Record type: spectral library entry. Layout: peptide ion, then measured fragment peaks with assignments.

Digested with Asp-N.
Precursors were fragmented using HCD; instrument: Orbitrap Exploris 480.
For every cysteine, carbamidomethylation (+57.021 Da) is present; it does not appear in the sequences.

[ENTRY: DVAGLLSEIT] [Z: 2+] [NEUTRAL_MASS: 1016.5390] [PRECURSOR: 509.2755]
1. 120.066: 63% = y1
2. 121.766: 8%
3. 123.919: 8%
4. 177.746: 7%
5. 187.108: 100% = a2
6. 188.235: 7%
7. 201.123: 11% = internal LS
8. 215.103: 25% = b2
9. 217.082: 8% = internal SE
10. 233.151: 12% = y2
11. 242.151: 15% = internal AGL
12. 335.096: 8%
13. 343.163: 25% = b4
14. 428.252: 21% = a5
15. 440.215: 13%
16. 456.245: 21% = b5
17. 535.138: 8%
18. 541.223: 11%
19. 569.333: 10% = b6
20. 693.298: 9%
21. 772.821: 8%
22. 779.059: 7%
23. 970.999: 9%
END
Certainty: 0.99